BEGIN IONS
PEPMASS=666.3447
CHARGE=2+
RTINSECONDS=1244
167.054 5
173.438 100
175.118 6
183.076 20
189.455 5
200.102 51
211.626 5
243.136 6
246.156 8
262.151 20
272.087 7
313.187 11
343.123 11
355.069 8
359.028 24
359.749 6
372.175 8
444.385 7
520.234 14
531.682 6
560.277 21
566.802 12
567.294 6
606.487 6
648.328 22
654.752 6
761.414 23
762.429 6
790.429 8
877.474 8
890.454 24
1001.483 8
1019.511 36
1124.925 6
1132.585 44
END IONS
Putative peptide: AQLEELKEESR - almost certain
Formula: C55H94N16O22; Error: +1.5 ppm; Matched intensity: 54%; Backbone bonds with an ion: 8 of 10
Peak identities: b2 at 200.102, y9 at 1132.585, y8 at 1019.511, y7 at 890.454, y6 at 761.414, y5 at 648.328, b2-NH3 at 183.076, y2 at 262.151, y4 at 520.234, y9(2+) at 566.802, b3 at 313.187, internal LEE at 372.175, y8-H2O at 1001.483, internal LE at 243.136, y1 at 175.118

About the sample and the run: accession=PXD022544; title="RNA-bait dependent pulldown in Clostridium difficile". The sample comes from Clostridioides difficile 630. Sample details: strain: 630; material: cell lysate; extract: RNA-bait pull-down eluate (streptavidin beads). Digestion was done with trypsin. Which instrument and fragmentation? Orbitrap Fusion and HCD.